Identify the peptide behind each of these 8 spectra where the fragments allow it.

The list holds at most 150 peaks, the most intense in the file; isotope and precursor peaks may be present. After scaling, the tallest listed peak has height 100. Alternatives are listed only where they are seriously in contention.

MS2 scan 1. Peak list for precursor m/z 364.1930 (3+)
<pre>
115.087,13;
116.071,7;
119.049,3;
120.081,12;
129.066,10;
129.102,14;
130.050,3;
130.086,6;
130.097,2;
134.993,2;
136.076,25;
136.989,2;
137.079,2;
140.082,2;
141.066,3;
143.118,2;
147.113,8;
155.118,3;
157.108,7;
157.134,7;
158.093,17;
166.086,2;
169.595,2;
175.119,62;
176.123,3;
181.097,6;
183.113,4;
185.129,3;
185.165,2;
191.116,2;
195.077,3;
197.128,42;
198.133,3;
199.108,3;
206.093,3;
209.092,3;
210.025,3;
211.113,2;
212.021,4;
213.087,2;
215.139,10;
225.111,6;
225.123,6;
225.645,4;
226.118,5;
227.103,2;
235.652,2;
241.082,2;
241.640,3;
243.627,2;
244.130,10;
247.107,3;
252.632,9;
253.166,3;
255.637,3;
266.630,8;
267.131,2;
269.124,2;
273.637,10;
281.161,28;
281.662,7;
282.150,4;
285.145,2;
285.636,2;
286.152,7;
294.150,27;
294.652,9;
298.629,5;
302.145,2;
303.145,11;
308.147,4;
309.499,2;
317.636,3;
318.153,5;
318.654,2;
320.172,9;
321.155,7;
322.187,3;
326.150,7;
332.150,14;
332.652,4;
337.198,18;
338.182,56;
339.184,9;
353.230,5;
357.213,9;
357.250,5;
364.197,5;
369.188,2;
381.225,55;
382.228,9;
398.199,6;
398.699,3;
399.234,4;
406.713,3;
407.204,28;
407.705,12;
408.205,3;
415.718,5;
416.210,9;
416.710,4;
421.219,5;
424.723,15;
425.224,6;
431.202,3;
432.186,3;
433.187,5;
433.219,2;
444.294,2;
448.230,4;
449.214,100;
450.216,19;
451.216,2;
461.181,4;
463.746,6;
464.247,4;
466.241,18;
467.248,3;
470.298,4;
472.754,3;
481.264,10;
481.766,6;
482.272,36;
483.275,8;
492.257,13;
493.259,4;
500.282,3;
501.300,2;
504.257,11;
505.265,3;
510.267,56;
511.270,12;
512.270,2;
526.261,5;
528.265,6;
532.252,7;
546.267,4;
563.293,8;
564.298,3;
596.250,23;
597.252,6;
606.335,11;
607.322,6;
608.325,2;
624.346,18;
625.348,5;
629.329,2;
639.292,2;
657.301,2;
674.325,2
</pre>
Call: unidentified

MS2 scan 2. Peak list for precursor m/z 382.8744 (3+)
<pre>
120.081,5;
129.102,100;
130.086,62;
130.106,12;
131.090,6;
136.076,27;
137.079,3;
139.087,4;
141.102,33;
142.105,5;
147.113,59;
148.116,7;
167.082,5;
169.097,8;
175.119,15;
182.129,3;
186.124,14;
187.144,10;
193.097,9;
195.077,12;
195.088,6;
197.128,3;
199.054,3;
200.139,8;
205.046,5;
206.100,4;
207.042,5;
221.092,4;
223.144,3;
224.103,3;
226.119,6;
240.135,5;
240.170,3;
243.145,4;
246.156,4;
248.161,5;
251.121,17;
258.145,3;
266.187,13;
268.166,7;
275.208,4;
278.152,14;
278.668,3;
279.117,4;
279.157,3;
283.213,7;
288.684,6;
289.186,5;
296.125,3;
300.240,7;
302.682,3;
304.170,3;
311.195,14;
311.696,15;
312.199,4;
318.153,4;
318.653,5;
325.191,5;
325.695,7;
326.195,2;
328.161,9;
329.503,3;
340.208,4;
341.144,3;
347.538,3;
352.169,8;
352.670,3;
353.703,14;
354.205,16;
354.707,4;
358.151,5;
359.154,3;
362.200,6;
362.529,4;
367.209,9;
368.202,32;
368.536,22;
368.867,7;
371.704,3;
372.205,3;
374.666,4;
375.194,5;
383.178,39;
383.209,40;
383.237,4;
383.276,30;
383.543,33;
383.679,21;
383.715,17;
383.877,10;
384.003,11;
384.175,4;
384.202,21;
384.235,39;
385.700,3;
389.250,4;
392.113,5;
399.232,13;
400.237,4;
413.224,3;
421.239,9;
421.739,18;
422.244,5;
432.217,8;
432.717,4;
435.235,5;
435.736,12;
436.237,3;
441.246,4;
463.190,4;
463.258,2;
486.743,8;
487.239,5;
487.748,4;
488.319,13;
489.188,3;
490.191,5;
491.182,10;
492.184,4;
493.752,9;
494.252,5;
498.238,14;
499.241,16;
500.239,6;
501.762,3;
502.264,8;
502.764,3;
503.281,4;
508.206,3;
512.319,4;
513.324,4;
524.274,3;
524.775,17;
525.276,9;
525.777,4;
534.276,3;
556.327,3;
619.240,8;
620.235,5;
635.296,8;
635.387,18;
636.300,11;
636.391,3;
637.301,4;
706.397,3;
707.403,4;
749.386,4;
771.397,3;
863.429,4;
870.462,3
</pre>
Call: VK[+57.0215]NIHGYMK, weak; or [+57.0215]-VKNIHGYMK, very weak
The doubt is over which residue is modified.
What each peak is (top candidate): y1-H2O (129.10); y1-NH3 (130.09); y1-H2O isotope (130.11); y1-NH3 isotope (131.09); Imm-Y (136.08); Imm-Y isotope (137.08); y1 (147.11); y1 isotope (148.12); b2-NH3 (268.17); y2 (278.15); y2 isotope (279.16); y5(2+) (318.15); b5(2+) (325.19); b6(2+) (353.70); internal HGY (358.15); internal HGY isotope (359.15); b3 (399.23); b3 isotope (400.24); b7(2+) (435.24); internal HGYM (489.19); y4 (498.24); b4 (512.32); y8(2+) (524.27); y5 (635.30); b6 (706.40)

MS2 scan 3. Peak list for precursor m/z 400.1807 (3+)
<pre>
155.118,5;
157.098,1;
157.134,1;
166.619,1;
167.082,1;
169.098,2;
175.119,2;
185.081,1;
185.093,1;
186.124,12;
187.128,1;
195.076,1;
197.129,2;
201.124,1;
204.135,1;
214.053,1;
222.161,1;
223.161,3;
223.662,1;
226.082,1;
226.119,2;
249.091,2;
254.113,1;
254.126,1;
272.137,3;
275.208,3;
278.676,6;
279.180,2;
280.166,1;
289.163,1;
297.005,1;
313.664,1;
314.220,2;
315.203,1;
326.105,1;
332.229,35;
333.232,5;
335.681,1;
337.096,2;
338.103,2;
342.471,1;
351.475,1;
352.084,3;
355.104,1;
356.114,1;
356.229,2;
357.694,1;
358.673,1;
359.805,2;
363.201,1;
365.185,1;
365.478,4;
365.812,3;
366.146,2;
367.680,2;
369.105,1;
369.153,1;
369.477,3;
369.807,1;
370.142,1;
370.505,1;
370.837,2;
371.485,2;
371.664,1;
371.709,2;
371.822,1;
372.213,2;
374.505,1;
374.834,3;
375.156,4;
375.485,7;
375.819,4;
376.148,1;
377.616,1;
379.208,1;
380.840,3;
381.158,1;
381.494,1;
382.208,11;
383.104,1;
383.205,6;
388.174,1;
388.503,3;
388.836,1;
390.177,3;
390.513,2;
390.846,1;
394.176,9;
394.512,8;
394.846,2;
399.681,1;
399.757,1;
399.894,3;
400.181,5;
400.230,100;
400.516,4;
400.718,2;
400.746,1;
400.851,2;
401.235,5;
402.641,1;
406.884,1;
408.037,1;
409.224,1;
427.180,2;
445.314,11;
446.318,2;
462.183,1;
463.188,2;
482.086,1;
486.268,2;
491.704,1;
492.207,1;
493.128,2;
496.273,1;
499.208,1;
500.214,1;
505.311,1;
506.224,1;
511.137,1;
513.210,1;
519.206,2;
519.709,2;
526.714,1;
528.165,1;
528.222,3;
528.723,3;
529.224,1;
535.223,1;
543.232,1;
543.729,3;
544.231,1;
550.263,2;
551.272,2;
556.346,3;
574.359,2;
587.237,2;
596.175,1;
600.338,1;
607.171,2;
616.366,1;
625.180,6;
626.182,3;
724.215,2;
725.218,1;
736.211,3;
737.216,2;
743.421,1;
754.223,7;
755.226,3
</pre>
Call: ISQENEIGKK with an iron(III) ion in place of three protons (+52.911 Da); the site is not settled, strong
What each peak is: y3(2+) (166.62); b2 (201.12); y4(2+) (223.16); y4(2+) isotope (223.66); y2 (275.21); y5-H2O(2+) (278.68); y5-H2O(2+) isotope (279.18); y3-H2O (314.22); y3-NH3 (315.20); y3 (332.23); y3 isotope (333.23); p-H2O(3+) (394.18); p-H2O(3+) isotope (394.51); p-H2O(3+) 2nd isotope (394.85); p(3+) (400.18); p(3+) isotope (400.52); p(3+) 2nd isotope (400.85); y4 (445.31); y4 isotope (446.32); b4-H2O (493.13); b4 (511.14); b9(2+) (526.71); y9(2+) (543.23); y5-H2O (556.35); y5 (574.36); b5-H2O (607.17); b5 (625.18); b5 isotope (626.18); b6-H2O (736.21); b6-H2O isotope (737.22); b6 (754.22); b6 isotope (755.23)

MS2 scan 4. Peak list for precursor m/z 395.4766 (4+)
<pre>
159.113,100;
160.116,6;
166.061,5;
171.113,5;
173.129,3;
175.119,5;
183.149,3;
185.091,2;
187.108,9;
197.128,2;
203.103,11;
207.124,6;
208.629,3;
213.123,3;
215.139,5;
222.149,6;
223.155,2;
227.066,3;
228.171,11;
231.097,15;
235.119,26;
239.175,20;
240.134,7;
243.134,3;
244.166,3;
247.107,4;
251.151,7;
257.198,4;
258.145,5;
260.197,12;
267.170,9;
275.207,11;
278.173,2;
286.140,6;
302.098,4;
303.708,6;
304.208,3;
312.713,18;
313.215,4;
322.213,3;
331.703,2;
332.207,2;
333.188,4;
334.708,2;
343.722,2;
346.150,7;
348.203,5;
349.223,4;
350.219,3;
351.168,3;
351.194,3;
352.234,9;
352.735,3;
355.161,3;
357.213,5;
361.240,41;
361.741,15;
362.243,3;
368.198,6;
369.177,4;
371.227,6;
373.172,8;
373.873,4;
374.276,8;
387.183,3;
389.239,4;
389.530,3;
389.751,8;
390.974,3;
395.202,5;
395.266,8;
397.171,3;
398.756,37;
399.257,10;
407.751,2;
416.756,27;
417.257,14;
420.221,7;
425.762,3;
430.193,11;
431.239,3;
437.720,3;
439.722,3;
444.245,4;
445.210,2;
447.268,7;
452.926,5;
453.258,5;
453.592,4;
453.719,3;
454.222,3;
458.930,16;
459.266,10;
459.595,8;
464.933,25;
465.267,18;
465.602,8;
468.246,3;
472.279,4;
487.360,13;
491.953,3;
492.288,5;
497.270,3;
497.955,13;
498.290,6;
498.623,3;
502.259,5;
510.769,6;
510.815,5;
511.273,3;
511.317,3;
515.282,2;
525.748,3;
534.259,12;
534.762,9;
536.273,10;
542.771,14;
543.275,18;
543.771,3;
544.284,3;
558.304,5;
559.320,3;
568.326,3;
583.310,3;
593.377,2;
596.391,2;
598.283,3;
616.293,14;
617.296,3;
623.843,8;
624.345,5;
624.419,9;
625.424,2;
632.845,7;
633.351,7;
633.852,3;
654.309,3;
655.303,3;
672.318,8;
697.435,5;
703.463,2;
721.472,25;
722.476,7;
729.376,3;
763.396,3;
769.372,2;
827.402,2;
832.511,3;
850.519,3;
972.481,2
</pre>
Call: SVKEN[+0.9840]GLEPHLVKK, very strong
Error: -0.3 ppm
What each peak is: a2 (159.11); a2 isotope (160.12); internal GL (171.11); b2 (187.11); internal PH-CO (207.12); internal LE-CO (215.14); internal HL-CO (223.16); internal VK (228.17); internal PH (235.12); internal KE-H2O (240.13); internal LE (243.13); internal HL (251.15); y2-H2O (257.20); internal KE (258.15); y2 (275.21); internal N[+0.9840]GL (286.14); internal EN[+0.9840]G (302.10); y5(2+) (312.71); y5(2+) isotope (313.22); internal PHL (348.20); internal HLV (350.22); internal KEN[+0.9840]-H2O (355.16); internal VKE (357.21); y6(2+) (361.24); y6(2+) isotope (361.74); y6(2+) 2nd isotope (362.24); internal KEN[+0.9840] (373.17); y3 (374.28); p-H2O(4+) (390.97); y7-H2O(2+) (416.76); y7-H2O(2+) isotope (417.26); y7(2+) (425.76); internal KEN[+0.9840]G (430.19); b4 (444.25); internal PHLV (447.27); y12(3+) (464.93); y12(3+) isotope (465.27); y12(3+) 2nd isotope (465.60); y4 (487.36); y13(3+) (497.96); y13(3+) isotope (498.29); y13(3+) 2nd isotope (498.62); y9(2+) (510.82); y9(2+) isotope (511.32); y10-H2O(2+) (559.32); y10(2+) (568.33); b6-H2O (598.28); b6 (616.29); b6 isotope (617.30); y11-H2O(2+) (623.84); y11-H2O(2+) isotope (624.35); y5 (624.42); y5 isotope (625.42); y11(2+) (632.85); y11(2+) isotope (633.35); y11(2+) 2nd isotope (633.85); y6 (721.47); y6 isotope (722.48); b7 (729.38); y7-H2O (832.51); y7 (850.52)

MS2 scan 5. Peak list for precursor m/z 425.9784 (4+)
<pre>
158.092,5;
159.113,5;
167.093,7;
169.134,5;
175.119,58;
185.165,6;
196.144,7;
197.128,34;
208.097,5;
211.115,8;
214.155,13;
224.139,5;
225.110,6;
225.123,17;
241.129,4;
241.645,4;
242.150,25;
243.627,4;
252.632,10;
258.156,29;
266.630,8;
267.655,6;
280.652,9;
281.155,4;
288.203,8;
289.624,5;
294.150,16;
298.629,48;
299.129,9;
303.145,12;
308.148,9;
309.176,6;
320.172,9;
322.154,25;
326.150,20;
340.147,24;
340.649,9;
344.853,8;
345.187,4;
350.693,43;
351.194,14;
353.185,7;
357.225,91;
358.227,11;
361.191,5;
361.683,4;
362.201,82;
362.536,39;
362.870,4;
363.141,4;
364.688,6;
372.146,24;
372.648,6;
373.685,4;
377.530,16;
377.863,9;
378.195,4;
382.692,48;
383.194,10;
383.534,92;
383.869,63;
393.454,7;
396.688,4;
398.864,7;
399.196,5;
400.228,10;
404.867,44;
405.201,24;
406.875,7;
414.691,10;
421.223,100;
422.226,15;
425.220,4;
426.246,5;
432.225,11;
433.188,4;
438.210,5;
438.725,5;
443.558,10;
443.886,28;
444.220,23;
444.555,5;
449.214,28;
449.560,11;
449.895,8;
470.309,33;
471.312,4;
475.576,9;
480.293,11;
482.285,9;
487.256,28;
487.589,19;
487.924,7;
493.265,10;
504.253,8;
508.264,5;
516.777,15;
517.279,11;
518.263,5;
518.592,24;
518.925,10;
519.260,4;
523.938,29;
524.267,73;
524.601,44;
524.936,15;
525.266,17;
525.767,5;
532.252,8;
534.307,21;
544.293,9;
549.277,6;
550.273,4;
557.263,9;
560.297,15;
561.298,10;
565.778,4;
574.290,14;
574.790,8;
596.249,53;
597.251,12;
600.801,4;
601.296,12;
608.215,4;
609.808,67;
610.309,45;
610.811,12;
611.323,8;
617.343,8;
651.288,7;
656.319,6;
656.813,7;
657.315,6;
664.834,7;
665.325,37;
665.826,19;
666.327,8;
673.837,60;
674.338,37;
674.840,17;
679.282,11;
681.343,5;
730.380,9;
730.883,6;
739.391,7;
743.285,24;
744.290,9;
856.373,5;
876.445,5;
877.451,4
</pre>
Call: LQLQADRHQEH[+57.0215]IR, strong
Error: -1.3 ppm
What each peak is: y1-NH3 (158.09); y1 (175.12); a2 (214.16); b2-H2O (224.14); b2-NH3 (225.12); y3(2+) (241.65); b2 (242.15); y2 (288.20); y7(3+) (344.85); y7(3+) isotope (345.19); y5-H2O(2+) (361.19); y5-NH3(2+) (361.68); y9(3+) (406.88); internal RHQ (422.23); y6(2+) (438.73); y10(3+) (449.56); y10(3+) isotope (449.90); y3 (482.29); y11(3+) (487.26); y11(3+) isotope (487.59); y11(3+) 2nd isotope (487.92); y7-NH3(2+) (508.26); y7(2+) (516.78); y7(2+) isotope (517.28); y8-NH3(2+) (565.78); y8(2+) (574.29); y8(2+) isotope (574.79); y9-H2O(2+) (600.80); y9(2+) (609.81); y9(2+) isotope (610.31); y9(2+) 2nd isotope (610.81); y4 (611.32); y10-H2O(2+) (664.83); y10-NH3(2+) (665.33); y10-NH3(2+) isotope (665.83); y10-NH3(2+) 2nd isotope (666.33); y10(2+) (673.84); y10(2+) isotope (674.34); y10(2+) 2nd isotope (674.84); y11(2+) (730.38); y11(2+) isotope (730.88); y5 (739.39); y6 (876.45); y6 isotope (877.45)

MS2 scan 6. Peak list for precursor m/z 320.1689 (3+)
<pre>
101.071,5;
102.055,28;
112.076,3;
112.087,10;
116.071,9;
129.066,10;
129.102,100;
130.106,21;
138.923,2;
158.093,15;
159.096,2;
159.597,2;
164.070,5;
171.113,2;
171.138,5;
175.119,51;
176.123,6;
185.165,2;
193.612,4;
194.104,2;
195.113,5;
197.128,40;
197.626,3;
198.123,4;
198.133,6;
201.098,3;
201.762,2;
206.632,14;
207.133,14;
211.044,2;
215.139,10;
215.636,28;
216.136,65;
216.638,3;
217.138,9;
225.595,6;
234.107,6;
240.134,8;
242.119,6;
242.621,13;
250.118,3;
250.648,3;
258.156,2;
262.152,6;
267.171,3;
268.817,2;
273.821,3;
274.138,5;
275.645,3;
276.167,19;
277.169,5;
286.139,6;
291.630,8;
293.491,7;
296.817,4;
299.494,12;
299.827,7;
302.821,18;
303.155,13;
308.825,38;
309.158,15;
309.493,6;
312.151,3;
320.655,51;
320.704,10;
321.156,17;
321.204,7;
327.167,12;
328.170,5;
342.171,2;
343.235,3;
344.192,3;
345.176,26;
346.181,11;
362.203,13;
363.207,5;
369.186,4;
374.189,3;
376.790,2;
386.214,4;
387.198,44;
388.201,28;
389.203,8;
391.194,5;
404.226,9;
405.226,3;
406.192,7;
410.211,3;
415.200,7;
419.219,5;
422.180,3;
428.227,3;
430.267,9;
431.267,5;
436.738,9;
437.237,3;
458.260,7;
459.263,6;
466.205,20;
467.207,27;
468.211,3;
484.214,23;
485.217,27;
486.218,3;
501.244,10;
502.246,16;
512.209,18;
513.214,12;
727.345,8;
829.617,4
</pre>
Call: SKEIN[-17.0265]QTR, moderate; or SKEINQ[-17.0265]TR, very weak
The doubt is over which residue is modified.
What each peak is (top candidate): Imm-Q (101.07); Imm-E (102.06); Imm-R-NH3 (112.09); y1-NH3 (158.09); y1-NH3 isotope (159.10); y1 (175.12); y1 isotope (176.12); y3-H2O(2+) (193.61); y3-NH3(2+) (194.10); b2-H2O (198.12); b2 (216.14); b2 isotope (217.14); y4-H2O(2+) (242.12); y2-H2O (258.16); y2 (276.17); y2 isotope (277.17); b3-H2O (327.17); b3-H2O isotope (328.17); b6(2+) (342.17); b3 (345.18); b3 isotope (346.18); y3-H2O (386.21); y3-NH3 (387.20); y3 (404.23); y3 isotope (405.23); a4 (430.27); a4 isotope (431.27); b4 (458.26); internal EIN[-17.0265]Q (468.21); y4-NH3 (484.21); y4 (501.24)

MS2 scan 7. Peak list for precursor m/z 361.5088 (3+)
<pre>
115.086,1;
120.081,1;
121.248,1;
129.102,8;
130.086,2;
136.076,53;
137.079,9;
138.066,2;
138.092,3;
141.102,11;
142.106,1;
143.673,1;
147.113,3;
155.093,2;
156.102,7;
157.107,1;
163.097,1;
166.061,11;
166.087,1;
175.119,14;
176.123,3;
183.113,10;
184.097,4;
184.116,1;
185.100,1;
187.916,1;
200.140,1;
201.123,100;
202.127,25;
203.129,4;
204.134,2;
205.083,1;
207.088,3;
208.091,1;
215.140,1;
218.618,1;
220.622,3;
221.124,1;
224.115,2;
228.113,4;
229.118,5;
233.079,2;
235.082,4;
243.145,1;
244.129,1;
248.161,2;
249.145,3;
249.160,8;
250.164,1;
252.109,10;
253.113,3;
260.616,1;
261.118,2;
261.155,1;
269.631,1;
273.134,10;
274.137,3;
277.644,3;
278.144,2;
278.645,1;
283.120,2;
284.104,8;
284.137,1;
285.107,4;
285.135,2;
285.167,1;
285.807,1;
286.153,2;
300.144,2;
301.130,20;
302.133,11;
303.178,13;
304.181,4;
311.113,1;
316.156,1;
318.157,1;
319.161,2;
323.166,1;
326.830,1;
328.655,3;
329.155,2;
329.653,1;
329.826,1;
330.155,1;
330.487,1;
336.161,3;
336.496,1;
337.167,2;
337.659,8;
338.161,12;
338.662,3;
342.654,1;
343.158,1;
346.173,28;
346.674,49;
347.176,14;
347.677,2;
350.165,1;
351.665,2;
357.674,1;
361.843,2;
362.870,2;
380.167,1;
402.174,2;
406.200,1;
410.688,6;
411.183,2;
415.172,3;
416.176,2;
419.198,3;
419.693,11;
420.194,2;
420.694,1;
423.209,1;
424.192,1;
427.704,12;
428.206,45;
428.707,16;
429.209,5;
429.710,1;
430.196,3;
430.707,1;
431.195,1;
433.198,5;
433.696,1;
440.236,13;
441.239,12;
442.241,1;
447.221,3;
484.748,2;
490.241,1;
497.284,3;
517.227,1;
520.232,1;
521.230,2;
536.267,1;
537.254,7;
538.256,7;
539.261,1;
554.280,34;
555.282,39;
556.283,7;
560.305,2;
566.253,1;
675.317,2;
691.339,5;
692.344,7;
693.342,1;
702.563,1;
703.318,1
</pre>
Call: DLYHNHQR, very strong
Error: -0.7 ppm
What each peak is: Imm-Y (136.08); Imm-Y isotope (137.08); y1-H2O (157.11); y1 (175.12); y1 isotope (176.12); a2 (201.12); a2 isotope (202.13); a2 2nd isotope (203.13); y3(2+) (220.62); y3(2+) isotope (221.12); internal HN-CO (224.12); b2 (229.12); internal HN (252.11); internal HN isotope (253.11); internal YH-CO (273.13); internal YH-CO isotope (274.14); y4(2+) (277.64); y2-H2O (285.17); y2-NH3 (286.15); internal YH (301.13); y2 (303.18); y2 isotope (304.18); y7(3+) (323.17); y5-NH3(2+) (337.66); y5(2+) (346.17); internal NHQ (380.17); internal YHN (415.17); y3-NH3 (423.21); y6(2+) (427.70); y3 (440.24); internal HNHQ (517.23); y4-H2O (536.27); y4-NH3 (537.25); y4 (554.28); y5 (691.34)

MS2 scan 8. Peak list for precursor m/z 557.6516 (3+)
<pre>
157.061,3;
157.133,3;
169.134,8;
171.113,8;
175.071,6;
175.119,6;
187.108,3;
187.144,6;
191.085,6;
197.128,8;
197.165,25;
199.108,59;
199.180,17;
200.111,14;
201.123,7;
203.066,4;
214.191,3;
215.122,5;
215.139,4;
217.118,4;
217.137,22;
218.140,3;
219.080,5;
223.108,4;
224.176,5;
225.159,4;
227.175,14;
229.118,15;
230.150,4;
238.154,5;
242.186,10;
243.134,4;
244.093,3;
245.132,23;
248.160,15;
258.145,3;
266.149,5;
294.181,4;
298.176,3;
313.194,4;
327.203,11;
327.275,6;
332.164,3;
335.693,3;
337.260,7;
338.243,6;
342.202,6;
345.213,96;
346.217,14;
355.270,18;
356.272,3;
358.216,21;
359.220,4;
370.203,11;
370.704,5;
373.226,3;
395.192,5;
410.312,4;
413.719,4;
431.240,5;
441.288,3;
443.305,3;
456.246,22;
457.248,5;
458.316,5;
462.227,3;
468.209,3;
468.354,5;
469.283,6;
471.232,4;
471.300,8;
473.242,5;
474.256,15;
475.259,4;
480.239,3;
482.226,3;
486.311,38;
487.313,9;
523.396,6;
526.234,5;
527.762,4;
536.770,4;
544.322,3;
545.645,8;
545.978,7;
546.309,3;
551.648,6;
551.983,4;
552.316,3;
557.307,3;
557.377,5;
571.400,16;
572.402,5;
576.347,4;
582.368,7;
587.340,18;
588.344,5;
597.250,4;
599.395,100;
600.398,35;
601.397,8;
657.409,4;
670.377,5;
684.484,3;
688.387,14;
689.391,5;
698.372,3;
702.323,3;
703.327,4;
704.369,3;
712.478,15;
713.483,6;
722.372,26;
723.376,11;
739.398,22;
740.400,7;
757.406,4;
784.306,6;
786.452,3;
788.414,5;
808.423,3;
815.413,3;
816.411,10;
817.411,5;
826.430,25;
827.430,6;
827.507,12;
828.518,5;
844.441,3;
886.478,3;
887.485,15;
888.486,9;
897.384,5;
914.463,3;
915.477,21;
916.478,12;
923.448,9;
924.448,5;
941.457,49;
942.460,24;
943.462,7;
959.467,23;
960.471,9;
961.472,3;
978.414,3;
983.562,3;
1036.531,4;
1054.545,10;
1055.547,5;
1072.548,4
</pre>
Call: KLLMLIDSS[-18.0106]TLEPTK, moderate; or KLLMLIDS[-18.0106]STLEPTK, very weak
The doubt is over which residue is modified.
What each peak is (top candidate): internal SS[-18.0106] (157.06); b3-H2O(2+) (169.13); internal PT-CO (171.11); internal DS-CO (175.07); internal TL-CO (187.14); internal TL-H2O (197.13); internal PT (199.11); internal LL-CO (199.18); internal PT isotope (200.11); internal DS (203.07); a2 (214.19); internal TL (215.14); internal LM-CO (217.14); internal LM-CO isotope (218.14); b2-H2O (224.18); b2-NH3 (225.16); internal LL (227.18); y4-NH3(2+) (229.12); y2-H2O (230.15); b2 (242.19); internal LE (243.13); internal LM (245.13); y2 (248.16); y3-H2O (327.20); a3 (327.28); y6-H2O(2+) (335.69); b3-H2O (337.26); b3-NH3 (338.24); internal LID (342.20); y3 (345.21); y3 isotope (346.22); b3 (355.27); b3 isotope (356.27); internal LLM (358.22); internal LLM isotope (359.22); y7-H2O(2+) (370.20); y7-H2O(2+) isotope (370.70); y8-H2O(2+) (413.72); y4-H2O (456.25); y4-H2O isotope (457.25); a4 (458.32); b4-NH3 (469.28); y9-H2O(2+) (471.23); internal LLML (471.30); internal MLID (473.24); y4 (474.26); y4 isotope (475.26); y9(2+) (480.24); b4 (486.31); b4 isotope (487.31); p-H2O(3+) (551.65); p-H2O(3+) isotope (551.98); p-H2O(3+) 2nd isotope (552.32); a5 (571.40); a5 isotope (572.40); b5-NH3 (582.37); y5 (587.34); y5 isotope (588.34); b5 (599.40); b5 isotope (600.40); b5 2nd isotope (601.40); y6-H2O (670.38); a6 (684.48); y6 (688.39); y6 isotope (689.39); b6 (712.48); b6 isotope (713.48); y7-H2O (739.40); y7-H2O isotope (740.40); y7 (757.41); y8-H2O (826.43); y8-H2O isotope (827.43); b7 (827.51); b7 isotope (828.52); y8 (844.44); y9-H2O (941.46); y9-H2O isotope (942.46); y9-H2O 2nd isotope (943.46); y9 (959.47); y9 isotope (960.47); y9 2nd isotope (961.47); b9 (983.56); y10-H2O (1054.55); y10-H2O isotope (1055.55); y10 (1072.55)

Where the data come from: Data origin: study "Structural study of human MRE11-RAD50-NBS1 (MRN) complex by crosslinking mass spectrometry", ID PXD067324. The sample is from Homo sapiens. MRN (Expi293F) with 80 bp dsDNA, ATP and ATM crosslinked with BS3, SDS-PAGE, in-gel trypsin digestion, C18 StageTips; EASY-nLC 1200 55 cm C18 column, Orbitrap Exploris 480 DDA top10, stepped HCD; xiSEARCH crosslink search. Proteins were subjected to digestion with trypsin. The measurements were made on Orbitrap Exploris 480. Fragment peaks have been charge-reduced to 1+ wherever their charge could be determined.